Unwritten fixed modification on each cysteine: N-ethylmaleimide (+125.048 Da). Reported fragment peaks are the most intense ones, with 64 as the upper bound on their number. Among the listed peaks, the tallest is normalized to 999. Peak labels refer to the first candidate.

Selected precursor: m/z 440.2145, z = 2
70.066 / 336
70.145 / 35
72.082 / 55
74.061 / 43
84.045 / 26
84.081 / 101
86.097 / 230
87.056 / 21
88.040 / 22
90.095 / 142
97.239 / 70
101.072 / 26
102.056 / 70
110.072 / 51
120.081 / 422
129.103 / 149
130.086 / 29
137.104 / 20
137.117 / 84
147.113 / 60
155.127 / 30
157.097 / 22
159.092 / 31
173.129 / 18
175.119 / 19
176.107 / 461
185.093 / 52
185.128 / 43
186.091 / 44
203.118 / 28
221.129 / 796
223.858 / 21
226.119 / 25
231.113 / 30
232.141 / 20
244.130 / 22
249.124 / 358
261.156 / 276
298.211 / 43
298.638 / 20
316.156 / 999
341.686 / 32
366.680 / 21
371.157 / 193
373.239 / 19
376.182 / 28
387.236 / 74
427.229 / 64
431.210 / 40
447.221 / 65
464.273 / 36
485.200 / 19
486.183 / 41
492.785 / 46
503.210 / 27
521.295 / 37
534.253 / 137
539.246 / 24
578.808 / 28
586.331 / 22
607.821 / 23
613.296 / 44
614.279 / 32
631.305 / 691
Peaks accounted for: 147.113 is y1+ +K, 261.156 is y2+ +N, 376.182 is y3+ +D, 447.221 is y4+ +A, 534.253 is y5+ +S, 631.305 is y6+ +P, 316.156 is y6++, 366.680 is y7++ +T, 249.124 is b2+ +FT, 129.103 is y1-H2O+, 130.086 is y1-NH3+, 244.130 is y2-NH3+, 613.296 is y6-H2O+, 614.279 is y6-NH3+, 231.113 is b2-H2O+, 221.129 is a2+, 431.210 is p-H2O++, 157.097 is internal-PS-CO, 185.093 is internal-PS, 371.157 is internal-PSAD, 485.200 is internal-PSADN, 70.066 is immonium P, 74.061 is immonium T, 84.081 is immonium K-NH3, 87.056 is immonium N, 88.040 is immonium D, 120.081 is immonium F
Assignment: FTPSADNK - 99%
Formula: C38H58N10O14
Calculated mass: 878.4134 Da
Bond coverage: 7 of 7
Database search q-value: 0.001
Organism: Drosophila melanogaster
Measured neutral mass: 878.414 Da

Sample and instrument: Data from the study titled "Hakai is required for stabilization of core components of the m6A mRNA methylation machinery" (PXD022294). Species: Drosophila melanogaster. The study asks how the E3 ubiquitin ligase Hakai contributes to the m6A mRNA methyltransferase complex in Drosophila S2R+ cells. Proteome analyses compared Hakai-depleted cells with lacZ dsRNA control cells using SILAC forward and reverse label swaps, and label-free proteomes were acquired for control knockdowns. Sample details: strain: S2R+; material: cells; silac mix: Hakai knockdown (heavy) vs lacZ control knockdown (light), forward. The proteins were cleaved with trypsin. Spectra were acquired by HCD fragmentation; the instrument was Q Exactive Plus.